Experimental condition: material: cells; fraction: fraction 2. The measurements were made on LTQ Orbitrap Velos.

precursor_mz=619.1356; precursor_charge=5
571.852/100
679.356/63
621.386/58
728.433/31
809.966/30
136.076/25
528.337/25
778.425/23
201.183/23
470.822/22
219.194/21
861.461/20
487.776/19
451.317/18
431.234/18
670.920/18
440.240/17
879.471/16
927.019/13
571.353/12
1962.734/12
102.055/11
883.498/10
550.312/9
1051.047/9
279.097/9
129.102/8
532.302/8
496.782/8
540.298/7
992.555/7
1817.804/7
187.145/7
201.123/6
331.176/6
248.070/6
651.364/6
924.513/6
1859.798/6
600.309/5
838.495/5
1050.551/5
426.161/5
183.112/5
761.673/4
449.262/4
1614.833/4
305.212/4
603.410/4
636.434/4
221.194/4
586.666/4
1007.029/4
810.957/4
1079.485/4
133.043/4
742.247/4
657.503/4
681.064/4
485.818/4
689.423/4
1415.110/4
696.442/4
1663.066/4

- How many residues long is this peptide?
  20 amino acid residues.

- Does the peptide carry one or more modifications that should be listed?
  Yes (an iTRAQ 8-plex tag on the N-terminus, carbamidomethylation on C9, an iTRAQ 8-plex tag on K19 and an iTRAQ 8-plex tag on K20).

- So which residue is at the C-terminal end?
  K = lysine.

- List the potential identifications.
  [iTRAQ8plex]-GSTEVTLSC[Carbamidomethyl]SFYDVVSDGK[iTRAQ8plex]K[iTRAQ8plex] (confidence 0.99)

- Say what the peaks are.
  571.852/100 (y5 2+)
679.356/63 (b4)
621.386/58 (y6 2+)
728.433/31 (y8 2+)
809.966/30 (y9 2+)
136.076/25 (imm(Y))
528.337/25 (y4 2+)
778.425/23 (b5)
201.183/23 (unassigned)
470.822/22 (y3 2+)
219.194/21 (unassigned)
861.461/20 (b6-H2O)
487.776/19 (unassigned)
451.317/18 (y1)
431.234/18 (unassigned)
670.920/18 (y7 2+)
440.240/17 (unassigned)
879.471/16 (b6)
927.019/13 (y11 2+)
571.353/12 (unassigned)
1962.734/12 (unassigned)
102.055/11 (imm(E))
883.498/10 (y10 2+)
550.312/9 (b3)
1051.047/9 (y13 2+ iso1)
279.097/9 (YD internal)
129.102/8 (unassigned)
532.302/8 (b3-H2O)
496.782/8 (unassigned)
540.298/7 (unassigned)
992.555/7 (b7)
1817.804/7 (unassigned)
187.145/7 (unassigned)
201.123/6 (VT internal)
331.176/6 (unassigned)
248.070/6 (SC[Carbamidomethyl] internal)
651.364/6 (a4)
924.513/6 (unassigned)
1859.798/6 (unassigned)
600.309/5 (unassigned)
838.495/5 (unassigned)
1050.551/5 (y13 2+)
426.161/5 (FYD internal)
183.112/5 (VT-H2O internal)
761.673/4 (unassigned)
449.262/4 (b2)
1614.833/4 (unassigned)
305.212/4 (whole tag)
603.410/4 (unassigned)
636.434/4 (unassigned)
221.194/4 (unassigned)
586.666/4 (unassigned)
1007.029/4 (y12 2+)
810.957/4 (unassigned)
1079.485/4 (unassigned)
133.043/4 (imm(C(cam)))
742.247/4 (unassigned)
657.503/4 (unassigned)
681.064/4 (unassigned)
485.818/4 (unassigned)
689.423/4 (unassigned)
1415.110/4 (unassigned)
696.442/4 (unassigned)
1663.066/4 (unassigned)

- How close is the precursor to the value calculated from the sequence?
  Error in ppm: +3.4 (calculated m/z 619.1335).